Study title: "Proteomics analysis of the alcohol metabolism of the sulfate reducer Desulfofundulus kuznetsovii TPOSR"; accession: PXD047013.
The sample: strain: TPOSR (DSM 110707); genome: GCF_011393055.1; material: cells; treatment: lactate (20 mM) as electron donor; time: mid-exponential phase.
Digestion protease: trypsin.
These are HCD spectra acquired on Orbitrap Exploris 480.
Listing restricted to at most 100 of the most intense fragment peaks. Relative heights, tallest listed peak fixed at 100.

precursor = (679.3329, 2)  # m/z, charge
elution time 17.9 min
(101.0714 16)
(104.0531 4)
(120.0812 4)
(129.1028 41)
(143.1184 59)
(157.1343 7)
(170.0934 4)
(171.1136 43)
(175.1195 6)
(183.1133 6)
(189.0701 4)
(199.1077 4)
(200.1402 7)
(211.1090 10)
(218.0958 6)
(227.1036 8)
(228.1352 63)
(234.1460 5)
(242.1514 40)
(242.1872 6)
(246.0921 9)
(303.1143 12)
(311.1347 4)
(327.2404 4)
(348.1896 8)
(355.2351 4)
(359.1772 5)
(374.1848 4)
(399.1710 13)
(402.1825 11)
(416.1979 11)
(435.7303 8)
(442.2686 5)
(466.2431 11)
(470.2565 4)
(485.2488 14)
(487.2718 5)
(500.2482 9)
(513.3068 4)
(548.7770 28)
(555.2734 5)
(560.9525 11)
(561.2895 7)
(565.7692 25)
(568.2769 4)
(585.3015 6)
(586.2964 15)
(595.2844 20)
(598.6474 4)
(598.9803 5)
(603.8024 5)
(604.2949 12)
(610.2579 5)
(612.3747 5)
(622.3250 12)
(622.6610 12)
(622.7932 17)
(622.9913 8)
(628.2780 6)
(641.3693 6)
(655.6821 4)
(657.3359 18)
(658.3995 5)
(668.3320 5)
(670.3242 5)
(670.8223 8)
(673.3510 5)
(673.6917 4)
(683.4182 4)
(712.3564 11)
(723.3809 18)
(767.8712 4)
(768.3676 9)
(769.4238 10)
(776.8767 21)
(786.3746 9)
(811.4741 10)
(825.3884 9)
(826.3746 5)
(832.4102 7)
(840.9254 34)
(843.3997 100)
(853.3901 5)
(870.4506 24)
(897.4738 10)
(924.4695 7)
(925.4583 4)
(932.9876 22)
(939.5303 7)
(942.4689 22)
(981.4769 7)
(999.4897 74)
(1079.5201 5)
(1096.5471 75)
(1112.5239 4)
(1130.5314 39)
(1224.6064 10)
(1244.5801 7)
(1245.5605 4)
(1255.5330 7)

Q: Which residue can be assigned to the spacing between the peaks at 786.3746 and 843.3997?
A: The spacing of 57.0251 matches glycine (G), whose residue mass is 57.0215.

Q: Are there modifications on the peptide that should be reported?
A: No, nothing to report.

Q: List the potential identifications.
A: INMGVGEATHNSK
Posterior probability: 99%

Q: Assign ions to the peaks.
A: {"234.15": "y2", "348.19": "y3", "485.25": "y4", "586.30": "y5", "657.34": "y6", "786.37": "y7", "843.40": "y8", "942.47": "y9", "999.49": "y10", "500.25": "y10++", "1130.53": "y11", "565.77": "y11++", "1244.58": "y12", "622.79": "y12++", "228.14": "b2", "359.18": "b3", "416.20": "b4", "129.10": "y1-H2O", "768.37": "y7-H2O", "825.39": "y8-H2O", "826.37": "y8-NH3", "981.48": "y10-H2O", "1112.52": "y11-H2O", "211.11": "b2-NH3", "399.17": "b4-NH3", "200.14": "a2", "670.32": "p-H2O++", "670.82": "p-NH3++", "303.11": "int(NMG)", "402.18": "int(NMGV)", "104.05": "Imm-M"}